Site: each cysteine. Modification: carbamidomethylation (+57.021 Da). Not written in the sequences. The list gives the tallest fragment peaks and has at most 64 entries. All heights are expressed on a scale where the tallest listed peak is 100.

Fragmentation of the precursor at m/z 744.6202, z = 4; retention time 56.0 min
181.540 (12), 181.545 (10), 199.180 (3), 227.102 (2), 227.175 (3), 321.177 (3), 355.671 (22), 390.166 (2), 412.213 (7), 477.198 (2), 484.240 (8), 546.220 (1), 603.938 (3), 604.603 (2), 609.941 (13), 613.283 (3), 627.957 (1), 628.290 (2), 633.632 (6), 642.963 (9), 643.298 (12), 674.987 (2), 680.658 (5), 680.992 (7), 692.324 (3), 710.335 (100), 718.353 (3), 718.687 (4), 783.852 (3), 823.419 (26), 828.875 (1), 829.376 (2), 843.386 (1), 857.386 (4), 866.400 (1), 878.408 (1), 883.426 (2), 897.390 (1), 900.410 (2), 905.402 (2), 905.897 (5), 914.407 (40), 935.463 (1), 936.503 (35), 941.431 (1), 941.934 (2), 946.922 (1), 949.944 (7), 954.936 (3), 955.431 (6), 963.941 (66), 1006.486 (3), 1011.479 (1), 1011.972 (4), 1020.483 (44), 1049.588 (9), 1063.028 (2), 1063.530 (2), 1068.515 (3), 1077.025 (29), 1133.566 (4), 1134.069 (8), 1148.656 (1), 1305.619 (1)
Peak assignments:
321.18 y(3)+
484.24 y(4)+
613.28 y(5)+
710.34 y(6)+
355.67 y(6)++
823.42 y(7)+
412.21 y(7)++
936.50 y(8)+
1049.59 y(9)+
1148.66 y(10)+
935.46 y(24)+++
883.43 b(8)+
1305.62 b(12)+
783.85 b(14)++
857.39 b(15)++
914.41 b(16)++
609.94 b(16)+++
963.94 b(17)++
642.96 b(17)+++
1020.48 b(18)++
680.66 b(18)+++
1077.03 b(19)++
718.35 b(19)+++
1133.57 b(20)++
692.32 y(6)-H2O+
866.40 b(8)-NH3+
905.40 b(16)-H2O++
905.90 b(16)-NH3++
954.94 b(17)-H2O++
955.43 b(17)-NH3++
1011.48 b(18)-H2O++
1011.97 b(18)-NH3++
1068.52 b(19)-NH3++
199.18 int(LL-CO)
227.10 int(PE)
227.18 int(LL)
390.17 int(PEY)
477.20 int(PEYS)
643.30 b(17)+++ 13C
680.99 b(18)+++ 13C
718.69 b(19)+++ 13C
1134.07 b(20)++ 13C
Possible sequences:
1) NGPDTERLPTSHTCFNVLLLPEYSSK (0.99)
Mods: only the fixed ones; Bonds covered: 13 of 25; Species: Homo sapiens; Measured neutral mass: 2974.452 Da; Order not fixed by the main ion series: N1-G2, P3-L8, P9-H12, T13-C14, S24-K26

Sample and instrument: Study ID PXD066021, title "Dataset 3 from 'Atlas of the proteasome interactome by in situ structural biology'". The analysed material came from Homo sapiens. SDA in situ photo-crosslinking, streptavidin pulldown of RPN11-tagged proteasomes, TEV elution, digestion, peptide SEC then SCX fractionation, Orbitrap Eclipse with FAIMS and BoxCar acquisition. Sample conditions: strain: HCT116; material: cells; genotype: RPN11 biotin-TEV tagged knock-in; treatment: in situ SDA UV crosslinking. The proteins were cleaved with trypsin. Measured on Orbitrap Eclipse.